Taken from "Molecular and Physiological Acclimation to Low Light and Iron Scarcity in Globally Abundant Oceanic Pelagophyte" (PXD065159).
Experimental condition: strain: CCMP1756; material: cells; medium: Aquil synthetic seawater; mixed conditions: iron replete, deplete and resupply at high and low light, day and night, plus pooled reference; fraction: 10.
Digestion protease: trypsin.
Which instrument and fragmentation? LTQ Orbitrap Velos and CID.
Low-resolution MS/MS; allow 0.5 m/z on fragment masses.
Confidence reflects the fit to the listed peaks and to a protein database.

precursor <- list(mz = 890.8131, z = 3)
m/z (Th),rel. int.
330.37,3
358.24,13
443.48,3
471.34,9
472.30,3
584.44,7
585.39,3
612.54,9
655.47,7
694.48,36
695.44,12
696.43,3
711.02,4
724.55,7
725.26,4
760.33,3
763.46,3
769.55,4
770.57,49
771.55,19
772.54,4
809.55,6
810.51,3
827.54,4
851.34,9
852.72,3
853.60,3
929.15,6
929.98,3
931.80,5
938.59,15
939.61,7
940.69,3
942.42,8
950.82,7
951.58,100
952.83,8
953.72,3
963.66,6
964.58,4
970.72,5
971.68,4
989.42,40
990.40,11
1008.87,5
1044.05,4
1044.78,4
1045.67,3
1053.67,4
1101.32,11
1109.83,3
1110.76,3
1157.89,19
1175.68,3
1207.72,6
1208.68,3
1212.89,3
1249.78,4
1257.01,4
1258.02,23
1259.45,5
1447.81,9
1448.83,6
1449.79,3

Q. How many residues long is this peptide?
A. Length: 22 residues.

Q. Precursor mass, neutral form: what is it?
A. First m/z − 1.00728, then × 3: 2669.417 Da.

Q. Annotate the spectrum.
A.
  330.37 a1
  358.24 b1
  471.34 b2
  472.30 b2 M+1
  584.44 b3
  585.39 b3 M+1
  612.54 b9++
  655.47 b4
  694.48 y6
  695.44 y6 M+1
  724.55 y13++
  770.57 b5
  771.55 b5 M+1
  851.34 y15++
  853.60 b6-H2O
  931.80 b15++
  938.59 y8
  939.61 y8 M+1
  942.42 y17-H2O++ or y17-NH3++
  970.72 b7
  971.68 b7 M+1
  989.42 b16++
  1044.05 y19++
  1053.67 y9
  1447.81 y13
  1448.83 y13 M+1

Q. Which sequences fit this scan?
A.
1. [+229.1629]-QILADTVPRPPTVDEDGTTLFR, very high, 99%

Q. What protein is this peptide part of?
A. Uncharacterized protein (PCAL00307_LOCUS20244, A0A7S4ED58), residues 125 to 146.

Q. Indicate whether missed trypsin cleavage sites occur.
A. No, none.